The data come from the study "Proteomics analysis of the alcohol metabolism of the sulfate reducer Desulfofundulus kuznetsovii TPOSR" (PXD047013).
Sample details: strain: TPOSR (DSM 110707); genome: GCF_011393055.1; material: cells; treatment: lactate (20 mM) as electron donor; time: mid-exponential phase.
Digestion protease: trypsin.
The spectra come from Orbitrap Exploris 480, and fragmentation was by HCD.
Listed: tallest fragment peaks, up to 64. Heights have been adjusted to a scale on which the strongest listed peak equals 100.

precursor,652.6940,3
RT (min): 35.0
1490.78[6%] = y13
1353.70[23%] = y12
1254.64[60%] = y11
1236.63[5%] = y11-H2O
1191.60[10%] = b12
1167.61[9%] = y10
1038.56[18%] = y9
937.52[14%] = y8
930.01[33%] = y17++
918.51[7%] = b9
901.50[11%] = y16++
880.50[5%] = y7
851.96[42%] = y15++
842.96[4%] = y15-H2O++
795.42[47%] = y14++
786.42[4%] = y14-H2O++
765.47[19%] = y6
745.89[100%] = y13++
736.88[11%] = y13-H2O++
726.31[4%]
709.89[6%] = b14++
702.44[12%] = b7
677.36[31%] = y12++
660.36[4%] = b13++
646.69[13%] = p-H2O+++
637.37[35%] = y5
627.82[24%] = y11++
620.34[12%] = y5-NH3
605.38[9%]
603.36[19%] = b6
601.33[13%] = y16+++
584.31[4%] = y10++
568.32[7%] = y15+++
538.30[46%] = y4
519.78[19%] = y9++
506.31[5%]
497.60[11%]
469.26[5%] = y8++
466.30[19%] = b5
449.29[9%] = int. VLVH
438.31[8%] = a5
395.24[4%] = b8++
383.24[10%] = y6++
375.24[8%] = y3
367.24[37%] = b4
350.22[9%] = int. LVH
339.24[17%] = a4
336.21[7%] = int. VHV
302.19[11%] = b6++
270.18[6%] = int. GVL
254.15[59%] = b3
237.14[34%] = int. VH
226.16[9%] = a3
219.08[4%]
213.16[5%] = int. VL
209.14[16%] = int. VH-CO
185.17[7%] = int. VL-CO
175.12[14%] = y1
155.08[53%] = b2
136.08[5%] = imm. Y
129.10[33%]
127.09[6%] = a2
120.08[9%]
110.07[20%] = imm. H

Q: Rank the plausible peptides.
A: PGVLVHVSETGDKVYTVR 0.99